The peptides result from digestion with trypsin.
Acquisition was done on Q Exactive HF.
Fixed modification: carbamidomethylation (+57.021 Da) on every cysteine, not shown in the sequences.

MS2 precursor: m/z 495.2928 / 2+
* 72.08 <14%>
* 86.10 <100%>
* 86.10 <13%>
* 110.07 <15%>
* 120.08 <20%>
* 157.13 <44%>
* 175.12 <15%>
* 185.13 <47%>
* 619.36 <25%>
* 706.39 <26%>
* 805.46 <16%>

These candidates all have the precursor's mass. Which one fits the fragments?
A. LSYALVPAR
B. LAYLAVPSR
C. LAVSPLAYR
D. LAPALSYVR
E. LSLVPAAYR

C, namely LAVSPLAYR. In terms of matched b and y ions, the counts are 1 for A, 3 for B, 5 for C, 3 for D and 1 for E.

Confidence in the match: very high
Fragment matches:
immonium V: 72.08
immonium L/I: 86.10
a2: 157.13
y1: 175.12
b2: 185.13
y5: 619.36
y6: 706.39
y7: 805.46